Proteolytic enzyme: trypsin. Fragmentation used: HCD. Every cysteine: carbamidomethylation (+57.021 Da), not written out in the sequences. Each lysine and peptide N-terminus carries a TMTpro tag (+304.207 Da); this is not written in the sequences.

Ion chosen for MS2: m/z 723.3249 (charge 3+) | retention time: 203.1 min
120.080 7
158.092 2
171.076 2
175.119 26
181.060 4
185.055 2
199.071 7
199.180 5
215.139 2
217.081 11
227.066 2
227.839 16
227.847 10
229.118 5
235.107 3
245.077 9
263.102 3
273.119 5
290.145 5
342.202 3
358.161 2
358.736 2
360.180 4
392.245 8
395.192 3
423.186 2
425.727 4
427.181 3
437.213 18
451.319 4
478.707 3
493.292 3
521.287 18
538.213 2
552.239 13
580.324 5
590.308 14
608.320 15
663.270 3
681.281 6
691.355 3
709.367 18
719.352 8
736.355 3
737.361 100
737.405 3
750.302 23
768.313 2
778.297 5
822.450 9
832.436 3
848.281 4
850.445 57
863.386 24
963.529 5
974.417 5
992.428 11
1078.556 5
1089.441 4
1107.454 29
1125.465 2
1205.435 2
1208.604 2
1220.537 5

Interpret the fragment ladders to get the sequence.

A precursor at m/z 723.3249 with charge 3+ means a neutral mass of 2166.953 Da.

We read the y series from the C-terminus, starting from water plus a proton (19.018):
y1 175.119: +156.101 = R
y2 290.145: +115.026 = D
y3 437.213: +147.068 = F
y4 552.239: +115.026 = D
y5 681.281: +129.042 = E
y6 848.281: +167.000 = S(+79.97)
y ion 1205.435: +357.154 = a stretch that the mass alone does not identify
Remaining mass between the last y ion and MH+: 962.53 = a stretch that the mass alone does not identify

b series, read from the N-terminus, beginning at a proton (1.007):
b1 392.245: +391.238 = S with the terminal +304.21
b2 521.287: +129.042 = E
b3 608.320: +87.033 = S
b4 737.361: +129.041 = E
b5 850.445: +113.084 = L/I
b6 963.529: +113.084 = L/I
b7 1078.556: +115.027 = D

Between the cleavages of b 1078.556 and y 848.281, by the precursor mass: 242.13 = a gap (could be E + L/I, in either order)

The steps fix SESELLD{242.13}S(ph)EDFDR, where a mass stands for residues that they leave open. L is written for L/I.

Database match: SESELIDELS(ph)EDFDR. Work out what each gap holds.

242.13: EL, 242.127 by calculation
Its calculated mass is 2166.953 Da, and the precursor gives 2166.953.

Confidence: firm, 99%
Fragment ions:
mz,ion
737.36,b4
850.45,b5
1107.45,y9-H3PO4
175.12,y1
863.39,y7-H3PO4
750.30,y6-H3PO4
521.29,b2
437.21,y3
709.37,a4
608.32,b3
590.31,b3-H2O
552.24,y4
992.43,y8-H3PO4
217.08,int ES
822.45,a5
245.08,int DE
719.35,b4-H2O
392.25,b1
120.08,Imm-F
199.07,int ES-H2O
681.28,y5
963.53,b6
290.15,y2
1220.54,y10-H3PO4
1078.56,b7
273.12,y2-NH3
580.32,a3
229.12,int ID
848.28,y6
342.20,int LID
493.29,a2
663.27,y5-H2O
832.44,b5-H2O
235.11,int DF-CO
263.10,int DF
1205.44,y9
358.16,int IDE
158.09,y1-NH3
227.07,int DE-H2O